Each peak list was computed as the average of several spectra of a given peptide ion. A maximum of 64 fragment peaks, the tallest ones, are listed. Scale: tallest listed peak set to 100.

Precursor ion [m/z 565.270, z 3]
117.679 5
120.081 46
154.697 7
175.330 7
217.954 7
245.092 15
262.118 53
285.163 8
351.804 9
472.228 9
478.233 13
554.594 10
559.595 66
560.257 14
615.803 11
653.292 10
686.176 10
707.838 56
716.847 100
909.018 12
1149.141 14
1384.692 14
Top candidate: FNW(ox)YVDGVEVHNAK, probability 50%; else FNWYVDGVEVH(ox)NAK, probability 10%; else something else, probability 40%
The site of the modification is ambiguous.
Peak identities for the leading candidate: 120.081 [imm(F)], 245.092 [b2-NH3], 262.118 [b2], 478.233 [y12^3], 559.595 [precursor-NH3^3], 615.803 [y11^2], 707.838 [y12-H2O^2], 716.847 [y12^2]

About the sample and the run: Fragmentation mode: HCD.